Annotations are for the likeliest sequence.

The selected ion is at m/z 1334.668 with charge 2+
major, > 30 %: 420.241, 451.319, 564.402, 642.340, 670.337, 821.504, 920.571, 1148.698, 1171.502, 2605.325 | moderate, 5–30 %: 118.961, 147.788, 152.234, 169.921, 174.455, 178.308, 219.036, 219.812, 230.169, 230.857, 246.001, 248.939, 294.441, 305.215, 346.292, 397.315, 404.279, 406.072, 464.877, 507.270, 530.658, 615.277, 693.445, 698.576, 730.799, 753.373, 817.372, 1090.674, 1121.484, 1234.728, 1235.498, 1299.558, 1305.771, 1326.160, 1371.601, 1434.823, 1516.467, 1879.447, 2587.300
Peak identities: {"whole tag": 305.215, "b1": 420.241, "y1": 451.319, "b2": 507.270, "y2": 564.402, "a3": 642.340, "b3": 670.337, "y3": 693.445, "b4-CH4SO": 753.373, "b4": 817.372, "y4": 821.504, "y5": 920.571, "y7": 1090.674, "b8-CH4SO": 1171.502, "y9": 1234.728, "b8": 1235.498, "b9-CH4SO": 1299.558, "y10": 1305.771, "precursor-NH3²⁺": 1326.160}
Match: [TMTpro]-DSYM[Oxidation]SSEDQASGGIVQELK[TMTpro]
Certainty: near certain
Formula: C100[13C]14H184N24[15N]4O42S | Intensity explained: 55% | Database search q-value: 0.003

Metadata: Biological source: Mus musculus. Sample conditions: strain: C57BL/6J; genotype: wild type; mixed in run: ages 6, 15, 24 and 30 months. The digestion used trypsin. These spectra were measured on Orbitrap Fusion Lumos.